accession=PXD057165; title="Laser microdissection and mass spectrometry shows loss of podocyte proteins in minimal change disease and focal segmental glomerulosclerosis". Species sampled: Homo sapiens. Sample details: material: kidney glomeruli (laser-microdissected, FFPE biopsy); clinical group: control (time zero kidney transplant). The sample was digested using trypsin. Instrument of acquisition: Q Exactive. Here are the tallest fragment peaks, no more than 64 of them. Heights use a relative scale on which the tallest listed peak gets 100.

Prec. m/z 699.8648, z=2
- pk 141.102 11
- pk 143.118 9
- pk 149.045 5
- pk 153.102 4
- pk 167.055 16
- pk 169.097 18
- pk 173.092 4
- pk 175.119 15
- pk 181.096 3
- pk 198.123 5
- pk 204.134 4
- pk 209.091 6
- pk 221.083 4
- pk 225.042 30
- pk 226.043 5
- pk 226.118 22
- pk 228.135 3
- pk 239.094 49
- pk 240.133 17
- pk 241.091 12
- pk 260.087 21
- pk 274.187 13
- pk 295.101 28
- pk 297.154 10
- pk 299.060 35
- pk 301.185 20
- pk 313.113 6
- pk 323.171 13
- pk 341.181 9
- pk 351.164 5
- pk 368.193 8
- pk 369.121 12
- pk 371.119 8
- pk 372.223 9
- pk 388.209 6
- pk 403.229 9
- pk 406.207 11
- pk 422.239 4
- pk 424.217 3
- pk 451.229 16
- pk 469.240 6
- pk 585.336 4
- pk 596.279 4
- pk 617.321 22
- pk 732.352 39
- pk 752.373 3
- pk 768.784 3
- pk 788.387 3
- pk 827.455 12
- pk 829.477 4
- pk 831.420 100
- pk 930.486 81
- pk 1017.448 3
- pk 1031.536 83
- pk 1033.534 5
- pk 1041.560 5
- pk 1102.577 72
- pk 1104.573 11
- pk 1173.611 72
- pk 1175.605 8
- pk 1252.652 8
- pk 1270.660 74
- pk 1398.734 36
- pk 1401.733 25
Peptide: [Carbamidomethyl]-APAATVVDVDEVR, 0.60
Matched peaks: 141.10 -> internal PA-28, 169.10 -> internal PA, 173.09 -> internal AT, 175.12 -> y(1), 198.12 -> a(2), 226.12 -> b(2), 240.13 -> internal PAA, 274.19 -> y(2), 297.15 -> b(3), 341.18 -> internal PAAT, 368.19 -> b(4), 403.23 -> y(3), 451.23 -> b(5)-18, 469.24 -> b(5), 617.32 -> y(5), 732.35 -> y(6), 831.42 -> y(7), 930.49 -> y(8), 1031.54 -> y(9), 1102.58 -> y(10), 1173.61 -> y(11), 1252.65 -> y(12)-18, 1270.66 -> y(12)